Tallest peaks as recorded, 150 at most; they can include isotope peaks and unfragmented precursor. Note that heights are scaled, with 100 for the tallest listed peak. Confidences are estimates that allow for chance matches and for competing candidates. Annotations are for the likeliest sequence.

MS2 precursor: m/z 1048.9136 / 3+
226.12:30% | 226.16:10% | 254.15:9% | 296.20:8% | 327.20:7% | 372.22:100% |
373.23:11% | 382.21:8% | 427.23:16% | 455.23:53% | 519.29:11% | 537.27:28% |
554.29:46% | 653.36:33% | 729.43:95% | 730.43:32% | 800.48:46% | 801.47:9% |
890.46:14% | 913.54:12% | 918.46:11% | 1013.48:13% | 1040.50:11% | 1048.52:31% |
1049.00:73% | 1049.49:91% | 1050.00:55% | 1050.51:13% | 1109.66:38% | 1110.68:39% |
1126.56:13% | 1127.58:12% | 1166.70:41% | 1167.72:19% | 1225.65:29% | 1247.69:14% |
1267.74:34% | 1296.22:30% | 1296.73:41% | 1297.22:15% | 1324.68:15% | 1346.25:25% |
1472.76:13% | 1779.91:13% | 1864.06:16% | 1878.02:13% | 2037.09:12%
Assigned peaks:
ion	m/z
y_3 +PQK	372.22
y_4 +F	519.29
y_6 +PL	729.43
y_7 +A	800.48
y_8 +I	913.54
y_10 +PV	1109.66
y_11 +G	1166.70
y_12 +T	1267.74
y_23²⁺	1296.22
b_5	455.23
b_6 +V	554.29
b_7 +V	653.36
b_17	1878.02
a_5	427.23
internal-PQ	226.12
internal-GPV	254.15
internal-PVV	296.20
y_3 13C	373.23
y_6 13C	730.43
y_7 13C	801.47
y_23²⁺ 13C	1296.73
y_23²⁺ 13C2	1297.22
Likeliest peptide: (cam)-SGGPVVVLVQLEREEEVTGPVIAPLFPQK, outside chance
Precursor neutral mass: 3143.719 Da

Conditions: Sample organism: Homo sapiens. Sample details: strain: HEK293T; material: cells; treatment: paclitaxel (mitotic arrest); time: mitosis; medium: DMEM with 10% fetal bovine serum; extract: anti-FLAG immunoprecipitation, in-gel digest. Protease for the digest: trypsin. Measured on Q Exactive HF (HCD).